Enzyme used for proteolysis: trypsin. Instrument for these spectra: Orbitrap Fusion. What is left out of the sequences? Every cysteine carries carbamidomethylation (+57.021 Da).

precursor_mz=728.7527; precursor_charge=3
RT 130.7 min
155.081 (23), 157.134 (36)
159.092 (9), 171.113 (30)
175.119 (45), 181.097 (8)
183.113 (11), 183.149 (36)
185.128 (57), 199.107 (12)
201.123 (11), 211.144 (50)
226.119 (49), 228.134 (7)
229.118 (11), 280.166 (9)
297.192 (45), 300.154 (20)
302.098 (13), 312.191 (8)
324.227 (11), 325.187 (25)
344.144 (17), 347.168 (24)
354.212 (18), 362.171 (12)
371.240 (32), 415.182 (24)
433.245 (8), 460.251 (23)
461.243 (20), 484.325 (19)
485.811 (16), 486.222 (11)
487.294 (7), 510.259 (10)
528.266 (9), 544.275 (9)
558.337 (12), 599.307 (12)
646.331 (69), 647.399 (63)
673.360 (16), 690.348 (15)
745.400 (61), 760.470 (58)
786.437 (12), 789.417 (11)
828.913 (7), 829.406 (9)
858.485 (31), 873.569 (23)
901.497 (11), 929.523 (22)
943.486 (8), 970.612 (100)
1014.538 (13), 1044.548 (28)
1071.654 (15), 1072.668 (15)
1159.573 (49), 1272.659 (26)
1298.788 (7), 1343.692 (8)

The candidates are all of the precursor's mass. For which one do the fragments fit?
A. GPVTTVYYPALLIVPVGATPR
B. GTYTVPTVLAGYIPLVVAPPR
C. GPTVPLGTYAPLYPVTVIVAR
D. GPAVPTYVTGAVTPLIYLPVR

Option D.

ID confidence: 0.99
Ion assignments:
155.081	b2
175.119	y1
226.119	b3
228.134	int. GAV
297.192	a4
312.191	int. TPL
324.227	int. PLI
325.187	b4
354.212	y3-17
362.171	int. PTY
371.240	y3
461.243	int. VPTY
484.325	y4
485.811	y8^2+
487.294	int. PLIY
647.399	y5
760.470	y6
873.569	y7
943.486	b10
970.612	y8
1014.538	b11
1071.654	y9
1298.788	y12
Probable second peptide in the scan: LALDDALVWIGDR/2 at m/z 728.89, with b2 185.128, y3 347.168, y4 460.251, b5 528.266, b6 599.307, y5 646.331, y6 745.400, y7 858.485, y8 929.523, y9 1044.548, y10 1159.573, y11 1272.659, y12 1343.692